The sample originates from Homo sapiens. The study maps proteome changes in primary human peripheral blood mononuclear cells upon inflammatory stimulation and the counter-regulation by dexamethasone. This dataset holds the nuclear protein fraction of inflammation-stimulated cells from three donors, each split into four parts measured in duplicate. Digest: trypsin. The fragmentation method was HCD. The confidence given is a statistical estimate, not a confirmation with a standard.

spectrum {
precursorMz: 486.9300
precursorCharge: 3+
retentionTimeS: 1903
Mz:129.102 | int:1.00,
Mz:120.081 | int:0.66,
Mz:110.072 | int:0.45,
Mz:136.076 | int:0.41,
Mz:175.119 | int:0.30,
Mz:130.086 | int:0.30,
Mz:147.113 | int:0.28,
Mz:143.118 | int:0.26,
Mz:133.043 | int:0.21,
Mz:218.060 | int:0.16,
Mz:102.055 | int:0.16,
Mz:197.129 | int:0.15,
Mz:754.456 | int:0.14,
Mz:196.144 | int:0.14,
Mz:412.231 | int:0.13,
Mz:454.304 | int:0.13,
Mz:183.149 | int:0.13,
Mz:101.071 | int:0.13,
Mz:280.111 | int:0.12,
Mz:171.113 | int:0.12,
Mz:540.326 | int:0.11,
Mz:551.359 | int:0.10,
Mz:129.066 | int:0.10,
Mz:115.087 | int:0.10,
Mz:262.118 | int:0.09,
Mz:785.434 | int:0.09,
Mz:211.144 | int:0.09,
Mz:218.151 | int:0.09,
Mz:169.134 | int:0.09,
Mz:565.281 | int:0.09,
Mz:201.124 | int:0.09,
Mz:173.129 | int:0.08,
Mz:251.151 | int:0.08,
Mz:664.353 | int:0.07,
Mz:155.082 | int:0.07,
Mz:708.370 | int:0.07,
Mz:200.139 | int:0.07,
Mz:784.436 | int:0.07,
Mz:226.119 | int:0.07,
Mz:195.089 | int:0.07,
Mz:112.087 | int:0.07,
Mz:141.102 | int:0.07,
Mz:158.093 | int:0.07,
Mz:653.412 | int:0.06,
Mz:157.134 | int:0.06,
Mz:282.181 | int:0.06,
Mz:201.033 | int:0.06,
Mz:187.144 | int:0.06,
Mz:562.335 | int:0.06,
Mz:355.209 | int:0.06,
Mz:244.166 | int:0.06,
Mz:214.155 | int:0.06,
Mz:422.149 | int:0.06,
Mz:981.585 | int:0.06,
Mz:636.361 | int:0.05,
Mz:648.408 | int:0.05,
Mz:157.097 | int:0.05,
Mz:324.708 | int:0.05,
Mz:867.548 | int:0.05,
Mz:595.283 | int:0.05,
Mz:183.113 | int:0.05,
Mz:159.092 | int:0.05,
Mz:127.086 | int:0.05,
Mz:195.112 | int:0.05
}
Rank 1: LGC(cam)FNLTIKGHAK, 90%
Calculated mass: 1457.7813 Da
Precursor error: -9.0 ppm
Matched intensity: 50%
From protein: Histone deacetylase 1 (HDAC1, Q13547)
Protein positions: 271-283
Observed mass: 1457.768 Da
Order not fixed by the main ion series: L1-G2, C3-F4
Identified fragments:
110.072 imm. H
120.081 imm. F
129.102 y1-18
130.086 y1-17
133.043 imm. C(cam)
143.118 a2
147.113 y1
171.113 b2
200.139 y2-18
201.124 y2-17
218.151 y2
355.209 y3
412.231 y4
422.149 C(cam)FN internal
540.326 y5
653.412 y6
664.353 y12-18^2
754.456 y7
867.548 y8
981.585 y9